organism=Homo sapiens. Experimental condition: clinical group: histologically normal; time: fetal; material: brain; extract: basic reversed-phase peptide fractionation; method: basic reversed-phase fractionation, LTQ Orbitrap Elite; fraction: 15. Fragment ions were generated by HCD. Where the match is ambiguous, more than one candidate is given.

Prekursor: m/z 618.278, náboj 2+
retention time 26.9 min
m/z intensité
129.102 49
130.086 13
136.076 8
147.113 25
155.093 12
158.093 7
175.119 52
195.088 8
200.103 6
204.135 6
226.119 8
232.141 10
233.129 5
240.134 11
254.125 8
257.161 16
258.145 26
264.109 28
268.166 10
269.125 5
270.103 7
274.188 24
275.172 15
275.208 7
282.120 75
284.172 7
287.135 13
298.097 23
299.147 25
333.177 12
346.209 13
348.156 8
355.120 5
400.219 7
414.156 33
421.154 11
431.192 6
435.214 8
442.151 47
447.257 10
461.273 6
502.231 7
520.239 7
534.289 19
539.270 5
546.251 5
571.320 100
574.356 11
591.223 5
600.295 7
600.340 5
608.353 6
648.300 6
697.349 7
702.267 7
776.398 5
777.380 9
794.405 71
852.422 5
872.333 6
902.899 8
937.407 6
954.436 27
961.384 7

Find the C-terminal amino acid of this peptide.
It is lysine (K).

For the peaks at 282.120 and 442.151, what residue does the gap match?
Observed 160.031, residue mass 160.031, matched to cysteine (C) with carbamidomethylation.

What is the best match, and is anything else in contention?
SGHC(+57.02)PYSTAQK
Assignment confidence: 0.99
Could also be: none

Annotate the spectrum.
y(1)-H2O+ 129.102
y(1)-NH3+ 130.086
Imm-Y 136.076
y(1)+ 147.113
int. GH 195.088
int. AQ 200.103
a(3)+ 254.125
y(2)-H2O+ 257.161
y(2)-NH3+ 258.145
b(3)-H2O+ 264.109
b(5)++ 270.103
y(2)+ 275.172
b(3)+ 282.120
int. HC(+57.02) 298.097
y(3)+ 346.209
int. PYS 348.156
int. GHC(+57.02) 355.120
a(4)+ 414.156
int. C(+57.02)PY 421.154
b(4)+ 442.151
y(4)+ 447.257
int. PYSTA 520.239
y(5)+ 534.289
y(9)++ 546.251
int. PYSTAQ 648.300
y(6)+ 697.349
b(6)+ 702.267
y(7)-H2O+ 776.398
y(7)-NH3+ 777.380
y(7)+ 794.405
b(8)-H2O+ 872.333
y(8)-NH3+ 937.407
y(8)+ 954.436
b(9)+ 961.384

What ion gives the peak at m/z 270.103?
m/z 270.103 is labelled b(5)++, which refers to the first 5 residues (SGHCP), charge 2+.

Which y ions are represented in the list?
y1, y2, y3, y4, y5, y6, y7, y8 and y9.

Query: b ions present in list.
b3, b4, b5, b6 and b9.

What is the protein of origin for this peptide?
Dihydropyrimidinase-related protein 1 (CRMP1, Q14194), residues 331 to 341.